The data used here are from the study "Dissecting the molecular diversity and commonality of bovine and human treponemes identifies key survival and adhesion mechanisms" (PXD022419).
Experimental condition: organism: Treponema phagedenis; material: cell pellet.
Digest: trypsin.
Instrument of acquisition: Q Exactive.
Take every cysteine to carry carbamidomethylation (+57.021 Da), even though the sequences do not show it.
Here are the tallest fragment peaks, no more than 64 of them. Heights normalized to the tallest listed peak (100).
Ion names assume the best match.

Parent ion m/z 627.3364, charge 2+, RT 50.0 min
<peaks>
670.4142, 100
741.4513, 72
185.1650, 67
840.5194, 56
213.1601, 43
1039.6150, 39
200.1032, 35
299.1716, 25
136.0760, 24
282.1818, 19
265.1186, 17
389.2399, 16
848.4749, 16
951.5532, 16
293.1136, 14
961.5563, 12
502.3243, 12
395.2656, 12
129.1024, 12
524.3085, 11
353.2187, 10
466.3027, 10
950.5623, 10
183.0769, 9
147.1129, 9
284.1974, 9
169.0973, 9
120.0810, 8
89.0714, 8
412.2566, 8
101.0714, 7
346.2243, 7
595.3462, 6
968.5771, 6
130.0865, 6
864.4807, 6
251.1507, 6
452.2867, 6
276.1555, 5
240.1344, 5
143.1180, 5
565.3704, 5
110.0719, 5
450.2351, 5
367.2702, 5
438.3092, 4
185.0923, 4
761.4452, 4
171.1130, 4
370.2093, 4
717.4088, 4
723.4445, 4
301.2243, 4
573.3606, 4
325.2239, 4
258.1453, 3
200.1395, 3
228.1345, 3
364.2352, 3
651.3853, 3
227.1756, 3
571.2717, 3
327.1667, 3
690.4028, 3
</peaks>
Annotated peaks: 147.1129 y1; 690.4028 y6; 761.4452 y7; 848.4749 y8; 961.5563 y9; 293.1136 b2; 129.1024 y1-H2O; 130.0865 y1-NH3; 265.1186 a2; 136.0760 immonium Y
Proposed peptide: YEISAETSLLK
Estimated confidence: 90%
Monoisotopic mass: 1252.6551 Da
Precursor error: +2.5 ppm
Explained intensity: 14%
Backbone bonds with an ion: 5 of 10
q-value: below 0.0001
Order not fixed by the main ion series: Y1-E2, E6-L10
Likely also present: LVAQVAPALLEK [z=2] - 213.1601 b2; 276.1555 y2; 284.1974 b3; 389.2399 y3; 412.2566 b4; 502.3243 y4; 573.3606 y5; 670.4142 y6; 741.4513 y7; 840.5194 y8; 968.5771 y9; 1039.6150 y10